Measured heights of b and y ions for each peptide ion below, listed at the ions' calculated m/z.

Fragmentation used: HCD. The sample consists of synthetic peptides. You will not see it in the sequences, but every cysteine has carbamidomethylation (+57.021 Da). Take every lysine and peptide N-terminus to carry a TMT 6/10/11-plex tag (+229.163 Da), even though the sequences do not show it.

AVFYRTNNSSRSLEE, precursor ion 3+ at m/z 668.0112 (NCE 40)
(148.060, 4499) "y1+",
(301.207, 4799) "b1+",
(400.276, 8900) "b2+",
(433.758, 1999) "b5++",
(541.303, 1500) "b7++",
(547.344, 9999) "b3+",
(598.325, 2099) "b8++",
(633.320, 1200) "y5+",
(641.841, 1899) "b9++",
(685.357, 1999) "b10++",
(710.407, 2700) "b4+",
(720.352, 1800) "y6+",
(807.384, 1999) "y7+",
(851.413, 1600) "y14++",
(921.427, 1999) "y8+",
(1035.470, 1899) "y9+",
(1136.518, 2700) "y10+"

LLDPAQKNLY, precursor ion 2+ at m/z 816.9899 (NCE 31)
(343.254, 1500) "b1+",
(456.338, 1200) "b2+",
(571.365, 9198) "b3+",
(612.889, 600) "b7++",
(669.911, 1600) "b8++",
(726.453, 2199) "b9++",
(739.455, 300) "b5+",
(766.466, 700) "y4+",
(867.514, 400) "b6+",
(894.525, 500) "y5+",
(965.562, 300) "y6+",
(1062.615, 9999) "y7+",
(1177.641, 1200) "y8+",
(1290.725, 1300) "y9+"

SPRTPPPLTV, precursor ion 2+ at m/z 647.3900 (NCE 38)
(118.086, 600) "y1+",
(219.134, 4699) "y2+",
(317.202, 3200) "b1+",
(384.732, 600) "b5++",
(429.271, 600) "y4+",
(433.258, 9999) "b6++",
(481.785, 9701) "b7++",
(489.293, 100) "y9++",
(526.324, 3401) "y5+",
(538.327, 6899) "b8++",
(570.356, 1100) "b3+",
(588.851, 4099) "b9++",
(623.376, 3601) "y6+",
(671.404, 1000) "b4+",
(724.424, 300) "y7+",
(977.578, 1200) "y9+",
(1075.646, 1100) "b8+"

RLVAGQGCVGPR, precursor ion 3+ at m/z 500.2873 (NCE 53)
(175.119, 8598) "y1+",
(193.639, 9999) "b1++",
(250.181, 1200) "b2++",
(272.172, 2199) "y2+",
(299.716, 900) "b3++",
(329.193, 5698) "y3+",
(335.234, 700) "b4++",
(363.745, 3100) "b5++",
(386.271, 3000) "b1+",
(427.774, 3401) "b6++",
(428.262, 3999) "y4+",
(456.285, 2900) "b7++",
(499.355, 600) "b2+",
(536.300, 600) "b8++",
(588.292, 700) "y5+",
(598.424, 700) "b3+",
(645.314, 2400) "y6+",
(726.482, 1899) "b5+",
(773.372, 500) "y7+",
(830.394, 600) "y8+",
(854.541, 500) "b6+",
(901.431, 900) "y9+"

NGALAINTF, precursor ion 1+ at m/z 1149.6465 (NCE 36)
(344.213, 1600) "b1+",
(401.235, 2700) "b2+",
(472.272, 9198) "b3+",
(585.356, 9999) "b4+",
(656.393, 9501) "b5+",
(769.477, 1700) "b6+",
(883.520, 1500) "b7+",
(984.568, 100) "b8+"

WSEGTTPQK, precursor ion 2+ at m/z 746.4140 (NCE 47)
(376.276, 8998) "y1+",
(416.250, 7001) "b1+",
(503.282, 4399) "b2+",
(504.334, 2199) "y2+",
(601.387, 9999) "y3+",
(632.324, 4099) "b3+",
(689.346, 3899) "b4+",
(702.435, 900) "y4+",
(790.393, 2500) "b5+",
(860.504, 500) "y6+",
(891.441, 700) "b6+"

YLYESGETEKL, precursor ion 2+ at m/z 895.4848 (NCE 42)
(393.234, 9999) "b1+",
(489.360, 2600) "y2+",
(506.318, 4899) "b2+",
(618.402, 1000) "y3+",
(669.381, 2300) "b3+",
(719.450, 1400) "y4+",
(798.424, 1999) "b4+",
(848.493, 300) "y5+",
(885.456, 800) "b5+",
(905.514, 900) "y6+",
(942.477, 900) "b6+",
(992.546, 1100) "y7+",
(1071.520, 1100) "b7+",
(1121.589, 500) "y8+",
(1172.567, 300) "b8+",
(1284.652, 600) "y9+",
(1301.610, 300) "b9+",
(1397.736, 400) "y10+"

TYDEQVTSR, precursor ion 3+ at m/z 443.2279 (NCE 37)
(175.119, 6000) "y1+",
(262.151, 2500) "y2+",
(363.199, 9999) "y3+",
(462.267, 9101) "y4+",
(494.281, 9301) "b2+",
(590.326, 6000) "y5+",
(609.308, 7699) "b3+",
(719.368, 2300) "y6+",
(738.351, 1300) "b4+",
(834.395, 1600) "y7+"

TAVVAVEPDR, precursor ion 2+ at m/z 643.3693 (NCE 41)
(175.119, 9999) "y1+",
(331.218, 3401) "b1+",
(387.199, 8700) "y3+",
(402.255, 6000) "b2+",
(501.323, 7797) "b3+",
(516.241, 800) "y4+",
(600.392, 7499) "b4+",
(671.429, 9198) "b5+",
(686.347, 2199) "y6+",
(770.497, 2800) "b6+",
(785.415, 2199) "y7+",
(884.484, 1899) "y8+",
(899.540, 1999) "b7+",
(955.521, 2800) "y9+",
(1111.620, 1300) "b9+"

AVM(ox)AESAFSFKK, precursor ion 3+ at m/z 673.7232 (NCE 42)
(301.207, 9999) "b1+",
(367.270, 500) "y2++",
(376.276, 4699) "y1+",
(400.276, 5097) "b2+",
(440.805, 1300) "y3++",
(484.321, 1700) "y4++",
(547.311, 700) "b3+",
(557.855, 1100) "y5++",
(593.373, 1200) "y6++",
(618.348, 400) "b4+",
(636.889, 1000) "y7++",
(701.411, 500) "y8++",
(733.534, 900) "y2+",
(736.929, 1200) "y9++",
(747.391, 200) "b5+",
(834.423, 200) "b6+",
(880.602, 500) "y3+",
(905.460, 200) "b7+",
(967.634, 1200) "y4+",
(1114.703, 800) "y5+",
(1185.740, 400) "y6+",
(1272.772, 500) "y7+",
(1401.814, 400) "y8+",
(1472.851, 200) "y9+"

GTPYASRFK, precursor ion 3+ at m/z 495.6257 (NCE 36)
(262.176, 500) "y2++",
(287.192, 1300) "b1+",
(340.226, 400) "y3++",
(376.276, 8100) "y1+",
(383.742, 800) "y4++",
(388.239, 9799) "b2+",
(419.261, 800) "y5++",
(481.766, 3899) "b7++",
(485.292, 600) "b3+",
(523.344, 9999) "y2+",
(549.319, 6000) "y7++",
(555.301, 900) "b8++",
(599.843, 1200) "y8++",
(648.355, 7900) "b4+",
(719.393, 3798) "b5+",
(806.425, 1300) "b6+",
(837.514, 500) "y5+",
(1000.578, 400) "y6+",
(1097.630, 1100) "y7+"